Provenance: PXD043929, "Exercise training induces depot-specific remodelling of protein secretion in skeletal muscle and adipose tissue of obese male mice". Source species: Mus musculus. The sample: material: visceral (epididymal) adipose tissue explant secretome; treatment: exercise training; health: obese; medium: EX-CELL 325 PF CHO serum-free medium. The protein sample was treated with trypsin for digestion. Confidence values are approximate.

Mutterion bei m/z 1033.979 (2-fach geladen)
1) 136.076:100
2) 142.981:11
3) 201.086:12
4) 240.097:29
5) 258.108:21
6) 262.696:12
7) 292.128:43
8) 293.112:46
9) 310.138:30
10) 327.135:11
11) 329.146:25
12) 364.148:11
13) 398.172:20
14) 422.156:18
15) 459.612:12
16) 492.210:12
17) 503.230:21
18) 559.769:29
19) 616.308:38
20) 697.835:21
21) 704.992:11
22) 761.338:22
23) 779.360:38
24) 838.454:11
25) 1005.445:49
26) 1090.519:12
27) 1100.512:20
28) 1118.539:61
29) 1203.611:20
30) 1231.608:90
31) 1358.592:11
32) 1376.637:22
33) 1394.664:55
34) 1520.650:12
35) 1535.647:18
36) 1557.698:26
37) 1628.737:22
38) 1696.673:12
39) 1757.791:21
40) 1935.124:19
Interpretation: HPYFYAPELLYYAEQY
Chance of being right: 0.90
Matched intensity: 80%
Cleavages seen: 6 of 15
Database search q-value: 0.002
Protein: Albumin (Alb, P07724)
Residues: 170-185
Organism: Mus musculus
Termini: one end was not made by the enzyme
Stretches of unproven order: H1-A6, P7-E8, Y12-E14, Q15-Y16
Ion assignments:
1) 136.076:100 [Imm-Y]
2) 142.981:11 [n/a]
3) 201.086:12 [int(AE)]
4) 240.097:29 [int(EQ-H2O)]
5) 258.108:21 [int(EQ)]
6) 262.696:12 [n/a]
7) 292.128:43 [y2-H2O]
8) 293.112:46 [y2-NH3]
9) 310.138:30 [y2]
10) 327.135:11 [int(YY)]
11) 329.146:25 [int(AEQ)]
12) 364.148:11 [int(YAE)]
13) 398.172:20 [int(YYA)]
14) 422.156:18 [y3-NH3]
15) 459.612:12 [n/a]
16) 492.210:12 [y4-H2O]
17) 503.230:21 [b8++]
18) 559.769:29 [b9++]
19) 616.308:38 [b10++]
20) 697.835:21 [b11++]
21) 704.992:11 [n/a]
22) 761.338:22 [b6-H2O]
23) 779.360:38 [b6]
24) 838.454:11 [n/a]
25) 1005.445:49 [b8]
26) 1090.519:12 [n/a]
27) 1100.512:20 [b9-H2O]
28) 1118.539:61 [b9]
29) 1203.611:20 [a10]
30) 1231.608:90 [b10]
31) 1358.592:11 [n/a]
32) 1376.637:22 [n/a]
33) 1394.664:55 [b11]
34) 1520.650:12 [n/a]
35) 1535.647:18 [n/a]
36) 1557.698:26 [n/a]
37) 1628.737:22 [n/a]
38) 1696.673:12 [n/a]
39) 1757.791:21 [b14]
40) 1935.124:19 [n/a]